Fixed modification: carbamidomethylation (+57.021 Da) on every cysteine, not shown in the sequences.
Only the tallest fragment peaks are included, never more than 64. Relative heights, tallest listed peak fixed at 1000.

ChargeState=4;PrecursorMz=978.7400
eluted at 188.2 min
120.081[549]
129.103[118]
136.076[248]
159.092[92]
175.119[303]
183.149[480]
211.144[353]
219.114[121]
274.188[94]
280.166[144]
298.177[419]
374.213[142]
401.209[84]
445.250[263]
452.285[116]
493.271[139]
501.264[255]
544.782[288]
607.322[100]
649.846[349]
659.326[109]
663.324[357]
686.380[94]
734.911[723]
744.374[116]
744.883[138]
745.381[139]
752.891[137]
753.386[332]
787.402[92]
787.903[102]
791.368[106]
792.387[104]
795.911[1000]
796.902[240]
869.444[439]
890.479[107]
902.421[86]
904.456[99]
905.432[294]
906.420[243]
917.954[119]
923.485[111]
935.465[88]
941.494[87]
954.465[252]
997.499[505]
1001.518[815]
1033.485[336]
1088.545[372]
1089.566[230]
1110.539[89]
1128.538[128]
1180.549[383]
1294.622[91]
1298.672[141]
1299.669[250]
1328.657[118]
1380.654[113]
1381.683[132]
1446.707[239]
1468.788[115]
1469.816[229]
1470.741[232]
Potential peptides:
#1 QTIAHQQQQLTNLQMAAVTMGFGDPLSPLQSMAAQR picked at isotope +1 (prob. 85%)
Modified residues: none | Monoisotopic mass: 3909.9288 Da | Explained intensity: 42% | From protein: Poly(U)-binding-splicing factor PUF60 (PUF60, Q9UHX1) | Species: Homo sapiens | Neutral mass: 3910.931 Da (M+1 peak) | Residues whose order the peaks leave open: Q1-Q8, Q9-L13, Q14-A16, A17-F22, G23-D24, P25-L26, S31-M32, A34-Q35
Matched peaks:
- y1, 175.119
- y3, 374.213
- y4, 445.250
- y6, 663.324
- y7, 791.368
- y8, 904.456
- y9, 1001.518
- y9^2, 501.264
- y10, 1088.545
- y10^2, 544.782
- y12, 1298.672
- y12^2, 649.846
- y14, 1470.741
- b8, 935.465
- b13^2, 752.891
- b16^2, 917.954
- b13-17^2, 744.374
- b20-17^2, 1110.539
- b27-18^2, 1446.707
- int(PLS-18), 280.166
- int(PLS), 298.177
- immonium F, 120.081
- b13^2 iso1, 753.386
- y12 iso1, 1299.669

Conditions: The biological source of the sample is Homo sapiens. The sample: material: prostate tissue, FFPE radical prostatectomy; method: Super-SILAC spike-in standard, Q Exactive; extract: whole cell protein extract, FASP digest, SAX fractionation. The protease here was trypsin. Method used for fragmentation: HCD.